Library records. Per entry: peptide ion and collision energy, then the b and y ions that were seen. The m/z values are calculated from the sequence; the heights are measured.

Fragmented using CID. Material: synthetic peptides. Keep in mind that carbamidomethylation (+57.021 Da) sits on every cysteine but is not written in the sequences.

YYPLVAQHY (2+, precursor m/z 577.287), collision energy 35
319.140[2%] "y2"
327.134[35%] "b2"
414.224[80%] "y7 2+"
424.187[2%] "b3"
447.199[3%] "y3"
486.751[7%] "b8 2+"
495.756[4%] "y8 2+"
518.236[18%] "y4"
537.271[3%] "b4"
617.304[8%] "y5"
636.339[12%] "b5"
707.376[4%] "b6"
730.388[3%] "y6"
827.441[100%] "y7"
972.494[3%] "b8"

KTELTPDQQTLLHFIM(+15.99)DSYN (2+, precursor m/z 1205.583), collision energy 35
472.277[7%] "b4"
571.788[4%] "b10 2+"
573.324[25%] "b5"
628.330[11%] "b11 2+"
634.803[3%] "y10 2+"
645.218[5%] "y5"
670.377[9%] "b6"
684.872[3%] "b12 2+"
685.326[1%] "y11 2+"
749.356[4%] "y12 2+"
753.402[5%] "b13 2+"
758.303[3%] "y6"
785.404[53%] "b7"
813.385[7%] "y13 2+"
826.936[14%] "b14 2+"
870.898[8%] "y14 2+"
883.478[14%] "b15 2+"
905.371[9%] "y7"
913.463[41%] "b8"
919.425[8%] "y15 2+"
956.995[24%] "b16 2+"
969.949[4%] "y16 2+"
1014.509[100%] "b17 2+"
1026.491[30%] "y17 2+"
1041.521[18%] "b9"
1042.430[38%] "y8"
1058.025[26%] "b18 2+"
1091.012[3%] "y18 2+"
1139.557[88%] "b19 2+"
1141.536[34%] "y19 2+"
1142.569[21%] "b10"
1155.514[46%] "y9"
1255.653[30%] "b11"
1268.598[8%] "y10"
1368.737[58%] "b12"
1369.646[30%] "y11"
1497.704[4%] "y12"
1505.796[45%] "b13"
1625.763[22%] "y13"
1652.864[21%] "b14"
1740.790[3%] "y14"
1765.948[21%] "b15"
1837.843[43%] "y15"
1938.890[14%] "y16"

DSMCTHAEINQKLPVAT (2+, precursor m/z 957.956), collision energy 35
387.224[34%] "y4"
466.665[1%] "b8 2+"
492.298[2%] "y9 2+"
500.308[9%] "y5"
580.229[2%] "b10 2+"
595.185[2%] "b5"
628.403[8%] "y6"
644.258[2%] "b11 2+"
660.867[3%] "y12 2+"
708.306[8%] "b12 2+"
711.391[2%] "y13 2+"
732.244[13%] "b6"
756.461[7%] "y7"
764.848[48%] "b13 2+"
791.406[10%] "y14 2+"
803.281[19%] "b7"
813.374[13%] "b14 2+"
856.927[3%] "y15 2+"
862.908[78%] "b15 2+"
870.504[15%] "y8"
898.427[100%] "b16 2+"
900.443[32%] "y16 2+"
932.324[31%] "b8"
983.588[6%] "y9"
1045.408[54%] "b9"
1112.631[9%] "y10"
1159.451[18%] "b10"
1183.668[10%] "y11"
1287.509[34%] "b11"
1320.727[6%] "y12"
1415.604[19%] "b12"
1421.775[3%] "y13"
1528.688[36%] "b13"

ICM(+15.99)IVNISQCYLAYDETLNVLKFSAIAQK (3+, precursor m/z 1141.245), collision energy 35
421.157[3%] "b3"
459.293[2%] "y4"
534.241[5%] "b4"
617.362[2%] "y6"
633.310[6%] "b5"
666.406[3%] "y12 2+"
747.353[4%] "b6"
764.430[3%] "y7"
781.451[2%] "y14 2+"
838.965[2%] "y15 2+"
860.437[13%] "b7"
892.525[2%] "y8"
920.496[3%] "y16 2+"
947.469[4%] "b8"
956.015[4%] "y17 2+"
1005.609[4%] "y9"
1012.557[4%] "y18 2+"
1075.527[4%] "b9"
1094.088[4%] "y19 2+"
1104.678[4%] "y10"
1174.104[11%] "y20 2+"
1235.558[1%] "b10"
1238.133[15%] "y21 2+"
1281.649[100%] "y22 2+"
1329.652[4%] "b22 2+"
1331.805[1%] "y12"
1338.191[25%] "y23 2+"
1395.213[93%] "y24 2+"
1398.621[2%] "b11"
1403.187[1%] "b23 2+"
1444.747[43%] "y25 2+"
1446.703[3%] "b24 2+"
1501.289[15%] "y26 2+"
1511.706[2%] "b12"
1538.763[1%] "b26 2+"
1561.895[1%] "y14"
1574.807[20%] "y27 2+"
1582.743[2%] "b13"
1638.311[2%] "b28 2+"
1911.022[1%] "y17"

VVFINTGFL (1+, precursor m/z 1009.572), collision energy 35
346.213[4%] "b3"
437.239[2%] "y4"
459.297[4%] "b4"
551.282[18%] "y5"
573.340[15%] "b5"
664.366[15%] "y6"
674.387[16%] "b6"
731.409[16%] "b7"
811.435[44%] "y7"
878.477[100%] "b8"